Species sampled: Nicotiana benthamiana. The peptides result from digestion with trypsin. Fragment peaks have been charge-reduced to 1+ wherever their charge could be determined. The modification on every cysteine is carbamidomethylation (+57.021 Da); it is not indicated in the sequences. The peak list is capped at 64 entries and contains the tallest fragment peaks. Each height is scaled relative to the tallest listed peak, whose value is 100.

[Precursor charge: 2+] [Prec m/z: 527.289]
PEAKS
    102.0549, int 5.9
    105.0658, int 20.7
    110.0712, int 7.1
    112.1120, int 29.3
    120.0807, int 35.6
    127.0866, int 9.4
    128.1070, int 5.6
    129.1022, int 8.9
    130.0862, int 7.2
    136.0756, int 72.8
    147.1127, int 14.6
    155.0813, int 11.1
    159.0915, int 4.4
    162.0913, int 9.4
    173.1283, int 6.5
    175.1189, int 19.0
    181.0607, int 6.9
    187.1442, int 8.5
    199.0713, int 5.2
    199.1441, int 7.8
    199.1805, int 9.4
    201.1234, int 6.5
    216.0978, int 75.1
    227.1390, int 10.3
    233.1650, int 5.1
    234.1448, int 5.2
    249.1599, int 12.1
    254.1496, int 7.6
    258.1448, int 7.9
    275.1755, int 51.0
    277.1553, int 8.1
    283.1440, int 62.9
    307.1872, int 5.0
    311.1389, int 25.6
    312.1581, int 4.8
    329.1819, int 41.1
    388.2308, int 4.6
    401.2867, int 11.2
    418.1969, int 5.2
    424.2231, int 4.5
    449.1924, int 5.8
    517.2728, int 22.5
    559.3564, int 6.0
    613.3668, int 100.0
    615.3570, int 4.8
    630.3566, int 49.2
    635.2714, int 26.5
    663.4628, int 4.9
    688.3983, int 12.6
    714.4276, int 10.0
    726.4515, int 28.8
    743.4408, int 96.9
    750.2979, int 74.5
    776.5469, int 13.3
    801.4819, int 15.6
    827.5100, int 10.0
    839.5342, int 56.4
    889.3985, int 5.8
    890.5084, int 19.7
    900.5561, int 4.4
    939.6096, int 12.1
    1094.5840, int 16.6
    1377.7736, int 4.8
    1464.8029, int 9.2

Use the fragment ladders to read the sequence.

For precursor m/z 527.289 and charge 2+: neutral mass 1052.563 Da.

y-ion ladder, read starting at the C-terminus, from H2O plus a proton (19.018):
y1 175.1189: +156.1011 = R
y3 388.2308: +213.1119 = a mass that would fit G + R, or N + V
y4 517.2728: +129.0420 = E
y5 630.3566: +113.0838 = L/I
y6 743.4408: +113.0842 = L/I
y7 890.5084: +147.0676 = F
What remains between the final y ion and the whole peptide (MH+)? 163.06 = Y

b ions, from the N-terminus, starting at a proton (1.007):
b2 311.1389: +310.1316 = a mass that would fit F + Y
b3 424.2231: +113.0842 = L/I

Reading, N- to C-terminus: YFLLE[213.1119]R (unresolved stretches are given as masses). Mass does not tell L from I, so L stands for either.

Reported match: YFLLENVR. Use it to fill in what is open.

213.1119 = NV (calculated 213.111)
The peptide's calculated mass is 1052.565 Da.

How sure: 99%
Peak annotations: E immonium 102.0549; F immonium 120.0807; Y immonium 136.0756; y1 175.1189; a2 283.1440; b2 311.1389; y3 388.2308; b3 424.2231; y4 517.2728; y5 630.3566; y6 743.4408; y7 890.5084